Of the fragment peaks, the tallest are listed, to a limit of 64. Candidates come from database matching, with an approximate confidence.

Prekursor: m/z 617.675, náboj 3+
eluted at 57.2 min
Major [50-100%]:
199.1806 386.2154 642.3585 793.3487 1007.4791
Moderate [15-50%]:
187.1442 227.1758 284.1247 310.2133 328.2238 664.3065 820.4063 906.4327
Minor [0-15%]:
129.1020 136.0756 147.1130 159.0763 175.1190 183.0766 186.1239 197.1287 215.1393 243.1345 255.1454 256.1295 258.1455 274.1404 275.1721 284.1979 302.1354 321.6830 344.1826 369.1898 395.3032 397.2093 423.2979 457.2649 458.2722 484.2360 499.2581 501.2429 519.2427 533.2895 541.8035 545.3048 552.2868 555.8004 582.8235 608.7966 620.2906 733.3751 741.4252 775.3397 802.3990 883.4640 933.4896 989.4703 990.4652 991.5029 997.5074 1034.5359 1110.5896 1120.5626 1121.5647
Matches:
1) VGKDGINAGANLVPSSVPR (highly likely, 90%)
Chemical formula: C79H135N25O26 | Calculated mass: 1850.0010 Da | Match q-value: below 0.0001 | Source protein: Transmembrane protein (KIW84_034511, A0A9D5B194) | Residues: 81-99 | Taxon: Pisum sativum | Stretches of unproven order: V1-A10, V17-P18
Fragment annotation: 642.3585 [y6]; 321.6830 [y6²⁺]; 997.5074 [b11]; 741.4252 [y7]; 545.3048 [y5]; 1110.5896 [b12]; 175.1190 [y1]; 129.1020 [a2]; 555.8004 [b12²⁺]; 499.2581 [b11²⁺]; 458.2722 [y4]; 883.4640 [b10]; 255.1454 [y2-NH3]; 186.1239 [y3²⁺]
Likely co-fragmented peptide: IITIEYDPNR, 2+, precursor 617.33. Ions: 227.1758 [b2]; 328.2238 [b3]; 386.2154 [y3]; 501.2429 [y4]; 664.3065 [y5]; 793.3487 [y6]; 906.4327 [y7]; 1007.4791 [y8]; 1120.5626 [y9]

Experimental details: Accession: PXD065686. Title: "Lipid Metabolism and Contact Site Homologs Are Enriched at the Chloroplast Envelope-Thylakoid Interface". The sample was taken from Lathyrus oleraceus. Sample conditions: material: chloroplast membrane fraction; extract: sucrose gradient membrane fraction, in-gel tryptic digest. Proteins were proteolysed with trypsin. The mass spectrometer used for acquisition was Orbitrap Eclipse.